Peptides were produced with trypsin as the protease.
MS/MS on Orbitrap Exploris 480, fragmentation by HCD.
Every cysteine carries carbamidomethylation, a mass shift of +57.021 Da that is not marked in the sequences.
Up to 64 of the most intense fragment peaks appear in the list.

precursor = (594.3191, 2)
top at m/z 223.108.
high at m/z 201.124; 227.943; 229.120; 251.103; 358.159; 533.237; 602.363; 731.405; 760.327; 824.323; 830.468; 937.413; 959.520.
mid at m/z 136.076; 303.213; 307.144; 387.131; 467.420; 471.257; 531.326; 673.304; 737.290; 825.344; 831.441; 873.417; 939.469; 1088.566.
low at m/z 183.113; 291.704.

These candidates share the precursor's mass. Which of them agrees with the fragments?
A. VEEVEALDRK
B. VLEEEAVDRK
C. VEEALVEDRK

Answer: A
Matched ions (b and y): 9 for A, 2 for B and 6 for C.

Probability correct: 99%
Marked peaks:
731.405,y6
959.520,y8
201.124,a2
229.120,b2
358.159,b3
830.468,y7
602.363,y5
531.326,y4
303.213,y2
1088.566,y9
471.257,y8-18^2